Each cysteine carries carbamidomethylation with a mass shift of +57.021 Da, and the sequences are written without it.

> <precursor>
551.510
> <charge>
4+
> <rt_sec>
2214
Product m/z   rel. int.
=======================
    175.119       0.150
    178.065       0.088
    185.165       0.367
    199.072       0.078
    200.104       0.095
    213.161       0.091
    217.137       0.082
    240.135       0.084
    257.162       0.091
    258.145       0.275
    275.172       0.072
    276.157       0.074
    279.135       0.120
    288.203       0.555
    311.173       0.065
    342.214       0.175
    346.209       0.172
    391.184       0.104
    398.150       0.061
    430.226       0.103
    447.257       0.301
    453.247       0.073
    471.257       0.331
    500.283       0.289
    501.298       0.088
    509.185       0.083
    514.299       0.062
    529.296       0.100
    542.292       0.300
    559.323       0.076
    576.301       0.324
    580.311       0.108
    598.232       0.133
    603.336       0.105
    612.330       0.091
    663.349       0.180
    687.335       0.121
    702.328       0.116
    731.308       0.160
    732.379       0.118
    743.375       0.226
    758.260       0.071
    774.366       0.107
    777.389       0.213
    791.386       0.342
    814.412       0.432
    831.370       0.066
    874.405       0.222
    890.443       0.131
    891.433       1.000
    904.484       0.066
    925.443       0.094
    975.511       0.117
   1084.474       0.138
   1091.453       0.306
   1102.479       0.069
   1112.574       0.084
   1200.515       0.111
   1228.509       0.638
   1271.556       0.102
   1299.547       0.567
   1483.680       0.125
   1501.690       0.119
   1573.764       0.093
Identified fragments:
275.172	y2
346.209	y3
447.257	y4
576.301	y5
791.386	y7
904.484	y8
975.511	y9
1112.574	y10
1501.690	y13
342.214	b4
471.257	b5
542.292	b6
702.328	b7
831.370	b8
1091.453	b10
1228.509	b11
1299.547	b12
257.162	y2-18
258.145	y2-17
430.226	y4-17
687.335	y6-17
774.366	y7-17
1483.680	y13-18
453.247	b5-18
514.299	a6
1200.515	a11
1271.556	a12
200.104	AQ internal
398.150	MEH internal
Proposed peptides:
1. KAAAEACEMEHAISQETAQK (confidence 99%)
PTMs: only the fixed ones
Theoretical neutral mass: 2202.0045 Da
Backbone bonds with an ion: 13 of 19
Measured neutral mass: 2202.011 Da
Probably mixed in: VINNYPDIR (2+), giving y1 175.119, b2 213.161, y2 288.203, y4 500.283, y5 663.349, y6 777.389, y7 891.433

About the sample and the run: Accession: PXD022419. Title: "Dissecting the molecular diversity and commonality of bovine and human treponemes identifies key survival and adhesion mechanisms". Sample details: organism: Treponema phagedenis; material: cell pellet. The peptides result from digestion with trypsin. The data come from Q Exactive.